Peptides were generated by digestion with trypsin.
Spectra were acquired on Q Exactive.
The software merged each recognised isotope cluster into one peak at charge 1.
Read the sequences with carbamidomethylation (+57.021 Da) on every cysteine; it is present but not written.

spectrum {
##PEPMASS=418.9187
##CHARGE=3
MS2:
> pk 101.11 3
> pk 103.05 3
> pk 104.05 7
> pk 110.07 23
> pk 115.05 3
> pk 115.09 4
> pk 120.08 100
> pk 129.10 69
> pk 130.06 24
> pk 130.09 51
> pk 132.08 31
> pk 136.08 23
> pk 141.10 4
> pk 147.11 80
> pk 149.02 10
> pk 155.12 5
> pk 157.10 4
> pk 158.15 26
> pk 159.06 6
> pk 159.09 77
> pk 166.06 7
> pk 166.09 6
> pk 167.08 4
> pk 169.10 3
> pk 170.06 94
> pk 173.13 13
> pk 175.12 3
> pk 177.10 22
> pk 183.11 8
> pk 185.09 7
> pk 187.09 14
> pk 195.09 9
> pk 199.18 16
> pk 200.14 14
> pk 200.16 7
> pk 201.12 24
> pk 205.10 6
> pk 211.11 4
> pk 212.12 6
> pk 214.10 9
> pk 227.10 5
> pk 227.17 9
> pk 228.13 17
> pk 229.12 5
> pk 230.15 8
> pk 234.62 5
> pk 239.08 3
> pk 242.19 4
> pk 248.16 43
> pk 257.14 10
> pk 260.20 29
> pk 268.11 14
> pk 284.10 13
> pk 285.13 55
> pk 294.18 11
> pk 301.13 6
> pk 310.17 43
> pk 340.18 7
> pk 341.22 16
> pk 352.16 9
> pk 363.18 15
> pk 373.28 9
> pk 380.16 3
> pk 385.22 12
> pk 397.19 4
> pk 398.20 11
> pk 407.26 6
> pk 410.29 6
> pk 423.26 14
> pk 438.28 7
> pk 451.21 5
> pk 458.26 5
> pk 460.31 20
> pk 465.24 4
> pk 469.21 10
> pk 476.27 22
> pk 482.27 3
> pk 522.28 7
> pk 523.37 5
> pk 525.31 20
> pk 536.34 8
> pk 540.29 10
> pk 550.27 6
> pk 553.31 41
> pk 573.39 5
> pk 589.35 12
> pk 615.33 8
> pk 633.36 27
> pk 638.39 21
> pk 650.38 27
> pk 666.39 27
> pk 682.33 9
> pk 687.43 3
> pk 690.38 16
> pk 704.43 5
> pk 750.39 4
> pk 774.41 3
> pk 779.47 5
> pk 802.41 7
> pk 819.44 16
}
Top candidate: DLRPAIILDTK
Match confidence: 99%
Molecular formula: C56H99N15O17; Theoretical neutral mass: 1253.7343 Da; Error: -0.1 ppm; Explained intensity: 30%; Order not fixed by the main ion series: D1-L2
Fragment matches: 101.11 Imm-K; 129.10 y(1)-H2O; 130.09 y(1)-NH3; 147.11 y(1); 201.12 a(2); 211.11 b(2)-H2O; 229.12 b(2); 230.15 y(2)-H2O; 248.16 y(2); 363.18 y(3); 385.22 b(3); 438.28 int LRPA; 458.26 y(4)-H2O; 465.24 b(4)-NH3; 476.27 y(4); 482.27 b(4); 525.31 a(5); 553.31 b(5); 589.35 y(5); 638.39 a(6); 666.39 b(6); 779.47 b(7)